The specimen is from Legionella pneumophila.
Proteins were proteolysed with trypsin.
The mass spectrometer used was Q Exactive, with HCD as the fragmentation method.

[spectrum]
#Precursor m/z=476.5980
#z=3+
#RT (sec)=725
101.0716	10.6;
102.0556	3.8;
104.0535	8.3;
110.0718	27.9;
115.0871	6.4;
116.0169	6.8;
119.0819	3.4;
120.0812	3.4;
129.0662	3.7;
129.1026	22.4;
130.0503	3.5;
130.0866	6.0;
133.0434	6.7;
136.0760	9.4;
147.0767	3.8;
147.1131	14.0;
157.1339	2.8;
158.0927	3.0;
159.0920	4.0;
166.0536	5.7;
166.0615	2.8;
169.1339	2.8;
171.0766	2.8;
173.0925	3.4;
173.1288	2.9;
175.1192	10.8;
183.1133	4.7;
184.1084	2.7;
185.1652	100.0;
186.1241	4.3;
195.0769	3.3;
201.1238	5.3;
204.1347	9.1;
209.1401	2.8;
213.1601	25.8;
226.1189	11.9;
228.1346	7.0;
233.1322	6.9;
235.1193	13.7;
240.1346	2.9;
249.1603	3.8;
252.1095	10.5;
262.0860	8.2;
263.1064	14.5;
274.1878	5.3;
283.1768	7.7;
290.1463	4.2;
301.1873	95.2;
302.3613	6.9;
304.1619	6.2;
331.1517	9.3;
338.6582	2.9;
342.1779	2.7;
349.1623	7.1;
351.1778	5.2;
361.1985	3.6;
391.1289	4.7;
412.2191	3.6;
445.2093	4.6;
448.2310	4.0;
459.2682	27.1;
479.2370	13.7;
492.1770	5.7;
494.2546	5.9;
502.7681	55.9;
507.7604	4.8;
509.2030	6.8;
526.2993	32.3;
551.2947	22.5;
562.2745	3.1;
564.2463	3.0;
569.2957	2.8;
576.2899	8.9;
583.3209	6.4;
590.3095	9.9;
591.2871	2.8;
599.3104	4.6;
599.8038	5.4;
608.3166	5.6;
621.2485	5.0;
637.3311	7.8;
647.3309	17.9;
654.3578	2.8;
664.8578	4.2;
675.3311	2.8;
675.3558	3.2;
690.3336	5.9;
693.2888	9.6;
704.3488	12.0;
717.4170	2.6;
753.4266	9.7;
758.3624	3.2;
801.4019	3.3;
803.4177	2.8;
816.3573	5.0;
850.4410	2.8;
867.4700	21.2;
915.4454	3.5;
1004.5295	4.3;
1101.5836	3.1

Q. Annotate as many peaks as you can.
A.
147.11 y(1)
204.13 y(2)
301.19 y(3)
526.30 y(5)
654.36 y(6)
753.43 y(7)
867.47 y(8)
1004.53 y(9)
502.77 y(9) 2+
1101.58 y(10)
551.29 y(10) 2+
608.32 y(11) 2+
664.86 y(12) 2+
213.16 b(2)
675.36 b(6)
129.10 y(1)-H2O
130.09 y(1)-NH3
186.12 y(2)-H2O
283.18 y(3)-H2O
412.22 y(4)-NH3
637.33 y(6)-NH3
850.44 y(8)-NH3
494.25 y(9)-NH3 2+
599.80 y(11)-NH3 2+
185.17 a(2)
226.12 int(QP)
228.13 int(IN)
235.12 int(PH)
252.11 int(HN)
342.18 int(NVQ)
349.16 int(NPH)
351.18 int(HNV)
448.23 int(PHNV)
479.24 int(HNVQ)
576.29 int(PHNVQ)
101.07 imm. Q
110.07 imm. H

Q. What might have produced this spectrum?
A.
- VINPHNVQPQPGK: 0.99

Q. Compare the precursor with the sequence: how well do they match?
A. theoretical_mz=476.5966; error=+2.8 ppm.

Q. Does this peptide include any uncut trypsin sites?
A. None.

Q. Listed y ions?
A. y1, y2, y3, y5, y6, y7, y8, y9, y10, y11 and y12.

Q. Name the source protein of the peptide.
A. 1-acyl-sn-glycerol-3-phosphate acyltransferase (C3928_03415, A0A2S6F637), residues 75 to 87 (not unique: other genes encoding it, 4).